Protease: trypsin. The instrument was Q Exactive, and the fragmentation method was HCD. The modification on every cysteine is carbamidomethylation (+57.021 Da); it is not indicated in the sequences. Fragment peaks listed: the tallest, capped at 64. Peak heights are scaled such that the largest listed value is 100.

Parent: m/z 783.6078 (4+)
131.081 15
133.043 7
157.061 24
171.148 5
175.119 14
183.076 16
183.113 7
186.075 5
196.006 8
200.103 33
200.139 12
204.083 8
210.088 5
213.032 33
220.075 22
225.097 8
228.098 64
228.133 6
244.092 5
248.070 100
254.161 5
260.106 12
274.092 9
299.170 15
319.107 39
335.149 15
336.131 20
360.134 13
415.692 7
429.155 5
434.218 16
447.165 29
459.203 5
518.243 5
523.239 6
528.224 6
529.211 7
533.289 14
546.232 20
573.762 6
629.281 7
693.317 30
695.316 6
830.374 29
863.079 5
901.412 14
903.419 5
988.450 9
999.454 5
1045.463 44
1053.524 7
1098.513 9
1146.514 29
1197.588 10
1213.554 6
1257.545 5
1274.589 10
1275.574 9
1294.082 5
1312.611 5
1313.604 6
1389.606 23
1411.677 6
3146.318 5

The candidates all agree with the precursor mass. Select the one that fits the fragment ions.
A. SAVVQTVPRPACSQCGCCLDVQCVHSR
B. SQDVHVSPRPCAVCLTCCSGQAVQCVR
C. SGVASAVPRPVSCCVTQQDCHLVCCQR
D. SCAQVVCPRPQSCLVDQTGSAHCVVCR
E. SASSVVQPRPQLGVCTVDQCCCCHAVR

D

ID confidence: 99%
Fragment ions: y1 (175.119); y2 (335.149); y3 (434.218); y4 (533.289); y5 (693.317); y6 (830.374); y6^2 (415.692); y7 (901.412); y8 (988.450); y9 (1045.463); y9^2 (523.239); y10 (1146.514); y10^2 (573.762); y12 (1389.606); b2 (248.070); b3 (319.107); b4 (447.165); b5 (546.232); y11-NH3 (1257.545); y11-NH3^2 (629.281); b4-H2O (429.155); b5-H2O (528.224); b5-NH3 (529.211); a2 (220.075); internal-AQ (200.103); internal-QV-CO (200.139); internal-QV (228.133); internal-DQ (244.092); internal-PR (254.161); internal-VC (260.106); internal-AQV (299.170); internal-CAQ (360.134); internal-CAQV (459.203); imm. C(cam) (133.043)